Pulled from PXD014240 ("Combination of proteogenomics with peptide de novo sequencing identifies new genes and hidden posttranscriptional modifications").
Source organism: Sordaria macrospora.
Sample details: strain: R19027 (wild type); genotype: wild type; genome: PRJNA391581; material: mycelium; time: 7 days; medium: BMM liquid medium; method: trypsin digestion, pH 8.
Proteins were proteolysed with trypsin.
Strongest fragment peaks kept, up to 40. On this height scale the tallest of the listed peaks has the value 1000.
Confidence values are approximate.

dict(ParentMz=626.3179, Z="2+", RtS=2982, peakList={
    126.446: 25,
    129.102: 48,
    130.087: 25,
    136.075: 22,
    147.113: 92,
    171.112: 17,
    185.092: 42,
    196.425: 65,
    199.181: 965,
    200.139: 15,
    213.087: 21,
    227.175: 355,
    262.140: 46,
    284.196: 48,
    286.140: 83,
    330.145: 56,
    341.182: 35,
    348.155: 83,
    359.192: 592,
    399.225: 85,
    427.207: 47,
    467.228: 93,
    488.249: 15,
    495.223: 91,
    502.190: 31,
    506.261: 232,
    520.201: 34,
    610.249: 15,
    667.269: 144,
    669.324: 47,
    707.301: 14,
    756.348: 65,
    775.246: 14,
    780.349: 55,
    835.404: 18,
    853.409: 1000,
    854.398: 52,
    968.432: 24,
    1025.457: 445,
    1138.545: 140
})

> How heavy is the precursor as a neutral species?
Result 1250.621 Da; calc: (m/z − 1.00728) × 2.

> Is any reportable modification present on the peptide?
No, there is none to report.

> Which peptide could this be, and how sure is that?
ILGDPSYFPDK (confident, 99%)

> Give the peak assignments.
y7 = 853.409; a2 = 199.181; y3 = 359.192; y9 = 1025.457; b2 = 227.175; y4 = 506.261; y10 = 1138.545; y1 = 147.113; int PSYF = 495.223; b4 = 399.225; int LGD = 286.140; int PSY = 348.155; y6 = 756.348; int PSY-H2O = 330.145; y1-H2O = 129.102; b3 = 284.196; y7++ = 427.207; y5 = 669.324; y2 = 262.140; int PS = 185.092; y3-H2O = 341.182; y1-NH3 = 130.087; y8 = 968.432; Y immonium = 136.075; int DP = 213.087; y7-H2O = 835.404; int LG = 171.112; y4-H2O = 488.249; int PSYFPD = 707.301